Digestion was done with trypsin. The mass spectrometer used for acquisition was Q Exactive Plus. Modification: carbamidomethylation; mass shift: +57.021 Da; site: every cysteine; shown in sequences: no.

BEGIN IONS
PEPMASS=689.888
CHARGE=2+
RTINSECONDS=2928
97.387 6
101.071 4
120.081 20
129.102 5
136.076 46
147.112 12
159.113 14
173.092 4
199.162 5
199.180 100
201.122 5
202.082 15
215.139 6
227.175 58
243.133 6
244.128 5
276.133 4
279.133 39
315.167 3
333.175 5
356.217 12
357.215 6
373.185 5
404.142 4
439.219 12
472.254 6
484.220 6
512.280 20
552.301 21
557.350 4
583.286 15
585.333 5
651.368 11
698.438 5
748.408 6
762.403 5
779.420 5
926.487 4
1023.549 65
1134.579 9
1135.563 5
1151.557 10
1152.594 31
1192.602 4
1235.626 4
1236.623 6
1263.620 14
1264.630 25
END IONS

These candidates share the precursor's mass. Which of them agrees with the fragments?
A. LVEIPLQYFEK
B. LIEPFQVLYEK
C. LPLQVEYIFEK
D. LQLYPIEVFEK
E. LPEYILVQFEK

B.

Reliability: 90%
Identified fragments: 147.112 is y1 +K | 439.219 is y3 +YE | 552.301 is y4 +L | 651.368 is y5 +V | 779.420 is y6 +Q | 926.487 is y7 +F | 1023.549 is y8 +P | 512.280 is y8^2 | 1152.594 is y9 +E | 227.175 is b2 +LI | 356.217 is b3 +E | 129.102 is y1-18 | 762.403 is y6-17 | 1134.579 is y9-18 | 1135.563 is y9-17 | 199.180 is a2 | 215.139 is internal IE-28 | 243.133 is internal IE | 276.133 is internal FQ | 373.185 is internal PFQ | 472.254 is internal PFQV | 101.071 is Imm-Q | 120.081 is Imm-F | 136.076 is Imm-Y